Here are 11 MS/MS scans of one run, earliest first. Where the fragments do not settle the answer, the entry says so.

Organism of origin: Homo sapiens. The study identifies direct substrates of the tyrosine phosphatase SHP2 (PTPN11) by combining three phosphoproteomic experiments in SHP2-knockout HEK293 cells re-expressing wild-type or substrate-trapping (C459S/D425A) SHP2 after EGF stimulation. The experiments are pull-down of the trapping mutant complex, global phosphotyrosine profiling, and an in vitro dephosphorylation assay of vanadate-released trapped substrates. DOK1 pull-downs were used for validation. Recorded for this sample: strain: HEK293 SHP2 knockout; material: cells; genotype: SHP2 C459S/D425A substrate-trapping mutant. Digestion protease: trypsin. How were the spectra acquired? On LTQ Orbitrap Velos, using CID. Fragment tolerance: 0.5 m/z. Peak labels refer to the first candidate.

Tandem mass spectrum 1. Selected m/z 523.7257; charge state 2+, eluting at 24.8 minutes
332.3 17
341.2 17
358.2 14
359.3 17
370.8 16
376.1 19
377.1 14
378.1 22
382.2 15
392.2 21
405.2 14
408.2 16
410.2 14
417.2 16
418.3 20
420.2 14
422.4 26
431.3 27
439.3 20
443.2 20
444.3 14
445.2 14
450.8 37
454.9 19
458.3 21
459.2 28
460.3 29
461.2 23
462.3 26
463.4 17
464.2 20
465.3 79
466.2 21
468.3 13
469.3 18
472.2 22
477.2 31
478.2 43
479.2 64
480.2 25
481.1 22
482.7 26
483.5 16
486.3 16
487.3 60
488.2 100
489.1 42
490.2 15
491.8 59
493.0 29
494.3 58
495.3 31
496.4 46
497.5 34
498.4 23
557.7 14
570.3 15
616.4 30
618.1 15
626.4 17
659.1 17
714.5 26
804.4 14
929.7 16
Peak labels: nothing assigned
Proposed sequence: no peptide assigned

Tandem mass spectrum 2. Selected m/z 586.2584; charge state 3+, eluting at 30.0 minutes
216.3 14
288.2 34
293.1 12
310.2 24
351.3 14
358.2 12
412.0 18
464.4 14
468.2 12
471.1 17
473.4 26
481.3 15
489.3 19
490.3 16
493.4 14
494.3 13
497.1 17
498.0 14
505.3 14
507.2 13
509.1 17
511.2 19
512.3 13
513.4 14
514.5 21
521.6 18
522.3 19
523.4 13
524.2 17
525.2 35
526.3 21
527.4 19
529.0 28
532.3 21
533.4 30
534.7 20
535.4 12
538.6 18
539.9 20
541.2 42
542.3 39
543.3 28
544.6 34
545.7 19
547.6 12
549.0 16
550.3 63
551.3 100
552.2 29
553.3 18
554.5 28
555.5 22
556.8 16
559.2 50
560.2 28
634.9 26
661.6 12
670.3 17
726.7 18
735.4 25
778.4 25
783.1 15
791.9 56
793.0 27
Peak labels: 288.2 (y2) | 634.9 (y11++) | 670.3 (y12++) | 489.3 (b4) | 529.0 (b9++) | 735.4 (b13++) | 471.1 (b4-H2O) | 791.9 (y13++ or b14++)
Proposed sequence: SSY(+79.97)ASQHSQLGQDLR
Probability: 0.85
Other candidates: nothing close
Modified residues: phosphorylation on Y3 | Order not fixed by the main ion series: S1-Y3, S5-Q9, L10-D13, L14-R15

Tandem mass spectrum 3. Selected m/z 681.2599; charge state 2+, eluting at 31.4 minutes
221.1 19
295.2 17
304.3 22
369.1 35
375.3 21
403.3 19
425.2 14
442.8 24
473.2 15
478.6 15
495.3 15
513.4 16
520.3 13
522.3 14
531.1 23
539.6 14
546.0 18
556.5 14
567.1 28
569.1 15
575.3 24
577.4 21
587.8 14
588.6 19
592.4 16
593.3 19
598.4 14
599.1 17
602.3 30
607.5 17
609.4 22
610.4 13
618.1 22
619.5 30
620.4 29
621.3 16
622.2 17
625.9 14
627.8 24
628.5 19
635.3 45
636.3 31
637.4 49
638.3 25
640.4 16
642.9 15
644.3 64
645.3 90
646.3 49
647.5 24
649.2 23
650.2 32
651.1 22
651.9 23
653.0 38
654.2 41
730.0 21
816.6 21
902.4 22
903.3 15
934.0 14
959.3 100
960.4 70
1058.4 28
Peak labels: 602.3 (y4) | 902.4 (y6) | 959.3 (y7) | 1058.4 (y8) | 304.3 (b3) | 403.3 (b4) | 903.3 (y6 iso1) | 960.4 (y7 iso1)
Proposed sequence: TSDVGGY(+79.97)YYEK
Probability: 0.80
Other candidates: nothing close

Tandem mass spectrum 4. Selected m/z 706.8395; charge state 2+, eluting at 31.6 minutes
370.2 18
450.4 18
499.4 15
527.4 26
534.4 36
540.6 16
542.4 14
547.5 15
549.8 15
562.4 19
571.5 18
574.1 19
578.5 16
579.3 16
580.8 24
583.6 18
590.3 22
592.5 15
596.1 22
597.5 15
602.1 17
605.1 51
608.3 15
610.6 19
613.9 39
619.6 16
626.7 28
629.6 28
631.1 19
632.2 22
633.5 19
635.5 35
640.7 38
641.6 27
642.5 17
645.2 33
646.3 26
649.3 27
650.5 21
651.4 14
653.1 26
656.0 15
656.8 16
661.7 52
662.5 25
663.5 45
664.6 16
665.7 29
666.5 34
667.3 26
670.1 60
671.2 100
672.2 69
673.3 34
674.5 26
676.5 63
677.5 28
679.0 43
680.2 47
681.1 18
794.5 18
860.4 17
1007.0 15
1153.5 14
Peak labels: nothing assigned
Proposed sequence: unknown

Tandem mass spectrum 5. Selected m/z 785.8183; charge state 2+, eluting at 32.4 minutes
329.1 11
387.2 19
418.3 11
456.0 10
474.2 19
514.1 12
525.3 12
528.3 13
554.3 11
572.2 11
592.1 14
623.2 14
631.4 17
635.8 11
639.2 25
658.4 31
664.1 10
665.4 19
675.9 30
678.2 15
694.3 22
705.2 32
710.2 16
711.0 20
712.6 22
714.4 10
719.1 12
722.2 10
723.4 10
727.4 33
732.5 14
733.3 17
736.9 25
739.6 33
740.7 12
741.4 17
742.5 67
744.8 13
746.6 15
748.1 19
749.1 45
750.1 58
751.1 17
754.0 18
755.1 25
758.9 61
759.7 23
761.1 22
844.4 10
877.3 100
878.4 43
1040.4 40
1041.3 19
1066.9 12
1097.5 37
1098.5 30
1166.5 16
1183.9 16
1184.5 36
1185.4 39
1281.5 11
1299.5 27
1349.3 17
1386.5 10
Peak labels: 418.3 (y4) | 877.3 (y7) | 1040.4 (y8) | 1097.5 (y9) | 1184.5 (y10) | 1299.5 (y11) | 1386.5 (y12) | 742.5 (y13++) | 387.2 (b4) | 474.2 (b5) | 694.3 (b7) | 1166.5 (y10-H2O) | 878.4 (y7 iso1) | 1041.3 (y8 iso1) | 1098.5 (y9 iso1)
Proposed sequence: SPSDSGYSY(+79.97)ETIGK
Probability: 0.85
Other candidates: SPSDSGYS(+79.97)YETIGK (0.10)
The site of the modification is ambiguous.
Modified residues: phosphorylation on Y9 | Order not fixed by the main ion series: S8-E10, T11-K14

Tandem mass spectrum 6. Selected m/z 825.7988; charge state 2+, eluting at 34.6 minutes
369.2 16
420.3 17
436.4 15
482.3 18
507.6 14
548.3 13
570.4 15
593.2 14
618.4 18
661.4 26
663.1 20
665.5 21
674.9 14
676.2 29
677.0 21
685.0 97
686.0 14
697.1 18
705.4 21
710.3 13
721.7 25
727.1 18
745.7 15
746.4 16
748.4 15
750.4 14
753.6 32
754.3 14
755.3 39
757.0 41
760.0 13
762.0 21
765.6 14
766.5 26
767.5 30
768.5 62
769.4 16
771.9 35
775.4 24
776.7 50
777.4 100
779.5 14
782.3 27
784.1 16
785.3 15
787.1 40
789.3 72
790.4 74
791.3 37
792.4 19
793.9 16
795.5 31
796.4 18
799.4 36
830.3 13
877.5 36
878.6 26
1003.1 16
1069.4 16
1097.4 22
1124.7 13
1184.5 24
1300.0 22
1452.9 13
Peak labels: 790.4 (y6) | 877.5 (y7) | 1097.4 (y9) | 1184.5 (y10) | 369.2 (b4-H3PO4) | 593.2 (b6-H2O) | 676.2 (b7-H3PO4) | 776.7 (prec-H3PO4++) | 791.3 (y6 iso1) | 878.6 (y7 iso1)
Proposed sequence: S(+79.97)PSDSGYSY(+79.97)ETIGK
Probability: 0.35
Other candidates: SPS(+79.97)DSGYSY(+79.97)ETIGK (0.20); S(+79.97)PSDSGYSYET(+79.97)IGK (0.10); SPS(+79.97)DSGYSYET(+79.97)IGK (0.10)
The site of the modification is ambiguous.

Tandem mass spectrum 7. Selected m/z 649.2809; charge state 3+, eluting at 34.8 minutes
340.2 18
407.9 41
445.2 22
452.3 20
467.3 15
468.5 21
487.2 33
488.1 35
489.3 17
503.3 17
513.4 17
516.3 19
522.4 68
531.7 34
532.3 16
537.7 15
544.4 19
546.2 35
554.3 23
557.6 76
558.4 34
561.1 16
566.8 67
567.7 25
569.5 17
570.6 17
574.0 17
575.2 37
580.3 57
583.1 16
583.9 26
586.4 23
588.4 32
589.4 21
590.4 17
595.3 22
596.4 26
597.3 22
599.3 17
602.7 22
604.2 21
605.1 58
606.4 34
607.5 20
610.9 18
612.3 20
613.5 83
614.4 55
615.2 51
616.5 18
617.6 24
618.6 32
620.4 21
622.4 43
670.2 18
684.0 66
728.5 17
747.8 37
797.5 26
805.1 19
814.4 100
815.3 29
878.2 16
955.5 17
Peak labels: 452.3 (y3) | 580.3 (y4) | 814.4 (y6) | 487.2 (y8++) | 522.4 (y9++) | 586.4 (y11++) | 488.1 (b8++) | 531.7 (b9++) | 566.8 (b10++) | 684.0 (b12++) | 747.8 (b13++) | 805.1 (b14++ or y14-H2O++) | 815.3 (y6 iso1)
Proposed sequence: YRPY(+79.97)DGAASAYAQNYR
Probability: 0.75
Other candidates: Y(+79.97)RPYDGAASAYAQNYR (0.20)
The site of the modification is ambiguous.

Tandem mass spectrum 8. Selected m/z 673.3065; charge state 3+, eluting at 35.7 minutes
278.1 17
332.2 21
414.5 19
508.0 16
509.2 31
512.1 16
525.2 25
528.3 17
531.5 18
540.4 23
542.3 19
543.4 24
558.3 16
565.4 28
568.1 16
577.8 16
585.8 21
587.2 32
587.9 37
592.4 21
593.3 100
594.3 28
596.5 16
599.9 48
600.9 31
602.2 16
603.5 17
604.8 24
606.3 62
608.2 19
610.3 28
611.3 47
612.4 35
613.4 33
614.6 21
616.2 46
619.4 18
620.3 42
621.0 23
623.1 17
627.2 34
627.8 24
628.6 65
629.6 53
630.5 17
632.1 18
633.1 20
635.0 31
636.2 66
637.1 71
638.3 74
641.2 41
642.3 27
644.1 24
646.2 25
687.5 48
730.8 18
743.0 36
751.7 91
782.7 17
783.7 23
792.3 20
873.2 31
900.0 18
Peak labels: nothing assigned
Proposed sequence: unidentified

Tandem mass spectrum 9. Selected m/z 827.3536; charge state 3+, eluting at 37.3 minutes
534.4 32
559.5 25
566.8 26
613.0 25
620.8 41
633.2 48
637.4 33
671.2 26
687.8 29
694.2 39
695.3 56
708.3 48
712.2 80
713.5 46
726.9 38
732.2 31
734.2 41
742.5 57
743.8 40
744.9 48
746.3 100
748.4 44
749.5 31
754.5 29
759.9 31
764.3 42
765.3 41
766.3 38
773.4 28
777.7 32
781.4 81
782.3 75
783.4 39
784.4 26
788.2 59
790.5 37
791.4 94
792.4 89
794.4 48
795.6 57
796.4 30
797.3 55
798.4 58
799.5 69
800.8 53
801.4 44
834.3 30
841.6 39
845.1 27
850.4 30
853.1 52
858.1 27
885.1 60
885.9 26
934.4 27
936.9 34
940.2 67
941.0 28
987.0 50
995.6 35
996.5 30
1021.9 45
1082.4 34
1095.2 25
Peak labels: 633.2 (y4) | 746.3 (y5) | 934.4 (y7) | 841.6 (y14++) | 885.1 (y15++) | 613.0 (b6) | 712.2 (b7) | 995.6 (b10) | 1082.4 (b11)
Proposed sequence: QGSPDQVSPVSEM(+15.99)TSTSLY(+79.97)QDK
Probability: 0.90
Other candidates: nothing close
Modified residues: oxidation on M13 and phosphorylation on Y19 | Order not fixed by the main ion series: Q1-Q6, P9-V10, E12-S15, T16-S17, Y19-K22

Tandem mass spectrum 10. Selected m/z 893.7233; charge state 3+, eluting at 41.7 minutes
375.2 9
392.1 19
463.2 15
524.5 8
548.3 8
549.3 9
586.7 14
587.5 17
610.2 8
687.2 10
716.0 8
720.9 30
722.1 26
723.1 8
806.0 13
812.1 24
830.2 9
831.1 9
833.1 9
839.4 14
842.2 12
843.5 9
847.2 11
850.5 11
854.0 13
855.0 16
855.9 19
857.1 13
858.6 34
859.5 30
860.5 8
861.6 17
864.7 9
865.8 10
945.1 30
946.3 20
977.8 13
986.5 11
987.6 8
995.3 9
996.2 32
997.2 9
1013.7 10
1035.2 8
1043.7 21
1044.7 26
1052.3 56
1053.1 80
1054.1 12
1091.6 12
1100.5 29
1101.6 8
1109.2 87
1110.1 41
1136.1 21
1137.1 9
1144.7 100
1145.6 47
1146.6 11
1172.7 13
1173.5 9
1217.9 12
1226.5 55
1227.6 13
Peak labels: 1172.7 (y8) | 687.2 (y10++) | 858.6 (y12++) | 945.1 (y14++) | 1052.3 (y16++) | 1109.2 (y17++) | 1144.7 (y18++) | 855.9 (y20+++) | 392.1 (b3) | 463.2 (b4) | 375.2 (b3-NH3) | 548.3 (a5)
Proposed sequence: NNYALNTTATY(+79.97)AEPY(+79.97)RPIQYR
Probability: 0.50
Other candidates: NNYALNTTATY(+79.97)AEPYRPIQY(+79.97)R (0.40)
The site of the modification is ambiguous.

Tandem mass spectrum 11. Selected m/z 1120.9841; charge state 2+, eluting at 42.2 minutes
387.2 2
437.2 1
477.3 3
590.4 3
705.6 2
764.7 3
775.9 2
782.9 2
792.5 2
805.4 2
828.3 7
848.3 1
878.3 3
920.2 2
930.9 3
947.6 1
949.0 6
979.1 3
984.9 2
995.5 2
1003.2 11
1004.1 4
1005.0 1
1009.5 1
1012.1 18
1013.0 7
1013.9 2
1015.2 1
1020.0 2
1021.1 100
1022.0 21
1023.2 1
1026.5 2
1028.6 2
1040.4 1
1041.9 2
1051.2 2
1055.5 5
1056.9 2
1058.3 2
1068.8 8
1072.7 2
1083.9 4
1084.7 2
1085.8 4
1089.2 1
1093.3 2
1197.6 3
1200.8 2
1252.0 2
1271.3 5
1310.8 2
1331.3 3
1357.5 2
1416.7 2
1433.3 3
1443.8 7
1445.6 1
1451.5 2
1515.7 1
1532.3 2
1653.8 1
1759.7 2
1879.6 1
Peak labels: 477.3 (y4) | 590.4 (y5) | 705.6 (y6) | 1443.8 (y12) | 1759.7 (y16) | 1021.1 (y19++) | 1416.7 (y13-H3PO4) | 1012.1 (y19-H2O++) | 1055.5 (y20-H2O++) | 1197.6 (b12-H2O)
Proposed sequence: LSPPSSSAAS(+79.97)SYSFSDLNSTR
Probability: 0.45
Other candidates: LSPPSSSAASS(+79.97)YSFSDLNSTR (0.20); LSPPSSS(+79.97)AASSYSFSDLNSTR (0.10); LSPPSS(+79.97)SAASSYSFSDLNSTR (0.10)
The site of the modification is ambiguous.